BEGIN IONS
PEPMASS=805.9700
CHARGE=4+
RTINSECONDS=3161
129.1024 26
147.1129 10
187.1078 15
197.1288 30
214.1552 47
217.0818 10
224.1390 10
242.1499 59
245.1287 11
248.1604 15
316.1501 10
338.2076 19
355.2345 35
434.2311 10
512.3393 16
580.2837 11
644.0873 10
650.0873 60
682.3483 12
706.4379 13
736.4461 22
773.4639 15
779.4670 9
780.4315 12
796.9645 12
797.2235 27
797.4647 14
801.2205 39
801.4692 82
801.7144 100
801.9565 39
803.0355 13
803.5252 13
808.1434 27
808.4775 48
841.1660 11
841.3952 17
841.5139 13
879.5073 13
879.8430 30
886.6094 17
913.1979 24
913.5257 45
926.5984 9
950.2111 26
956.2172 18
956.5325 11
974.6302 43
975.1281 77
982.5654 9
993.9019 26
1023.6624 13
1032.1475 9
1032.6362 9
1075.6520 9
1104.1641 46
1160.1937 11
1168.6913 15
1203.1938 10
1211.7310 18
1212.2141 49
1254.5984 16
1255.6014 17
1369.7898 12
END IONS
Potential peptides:
* QLLQTDVSQGSDPFVKIQLVHGLKLVKTK picked at isotope +1 - 90%
Mods: none | Calculated mass: 3218.8391 Da | Matched intensity: 72% | Source protein: Synaptotagmin-17 (SYT17, Q9BSW7) | Taxon: Homo sapiens | Observed mass: 3219.851 Da (M+1 peak) | Stretches of unproven order: Q1-L2, S8-Q9, P13-V15, K16-V20, G22-K27
Matched peaks: y1-H2O = 129.1024; y1 = 147.1129; internal-VS = 187.1078; a2 = 214.1552; internal-TD = 217.0818; b2-H2O = 224.1390; b2 = 242.1499; internal-PF = 245.1287; y2 = 248.1604; internal-TDV = 316.1501; b3-NH3 = 338.2076; b3 = 355.2345; y9++ = 512.3393; y17+++ = 650.0873; b6-NH3 = 682.3483; y20+++ = 736.4461; b7-H2O = 780.4315; prec-H2O++++ = 801.2205; prec-NH3++++ = 801.4692; prec-NH3++++ 13C = 801.7144; y14++ = 803.0355; y22+++ = 808.1434; y22+++ 13C = 808.4775; y23+++ = 841.1660; y24+++ = 879.5073; y24+++ 13C = 879.8430; y8 = 886.6094; y25+++ = 913.1979; y25+++ 13C = 913.5257; y17++ = 974.6302; y17++ 13C = 975.1281; y9 = 1023.6624; y18++ = 1032.1475; y19++ = 1075.6520; y20++ = 1104.1641; y22-NH3++ = 1203.1938; y22++ = 1211.7310; b12-H2O = 1254.5984; b12-H2O 13C = 1255.6014

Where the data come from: The origin of the sample is Homo sapiens. The peptides result from digestion with trypsin. Precursors were fragmented using HCD.